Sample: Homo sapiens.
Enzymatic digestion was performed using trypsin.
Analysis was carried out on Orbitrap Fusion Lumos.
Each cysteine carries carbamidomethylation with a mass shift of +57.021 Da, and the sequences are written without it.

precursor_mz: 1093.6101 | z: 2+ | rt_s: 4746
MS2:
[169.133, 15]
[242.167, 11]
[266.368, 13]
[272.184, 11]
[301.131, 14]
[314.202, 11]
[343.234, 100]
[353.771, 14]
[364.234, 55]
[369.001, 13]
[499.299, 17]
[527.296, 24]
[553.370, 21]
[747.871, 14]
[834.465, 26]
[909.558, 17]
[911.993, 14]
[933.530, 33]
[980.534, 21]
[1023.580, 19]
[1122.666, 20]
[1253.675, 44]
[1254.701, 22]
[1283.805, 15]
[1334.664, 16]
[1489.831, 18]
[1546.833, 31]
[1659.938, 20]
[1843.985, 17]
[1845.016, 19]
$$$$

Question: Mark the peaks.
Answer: 343.234 is y3 +PVK | 553.370 is y5 +PI | 909.558 is y9 | 1023.580 is y10 +N | 1122.666 is y11 +V | 1253.675 is y12 +M | 1489.831 is y14 +HV | 1546.833 is y15 +G | 1659.938 is y16 +L | 911.993 is y17++ +Y | 980.534 is y18++ +H | 364.234 is b3 +LLH | 527.296 is b4 +Y | 834.465 is b7 +LGH | 933.530 is b8 +V | 1843.985 is b17 | 499.299 is a4 | 301.131 is int HY

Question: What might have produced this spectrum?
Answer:
1. LLHYLGHVMVNGPTTPIPVK (0.99)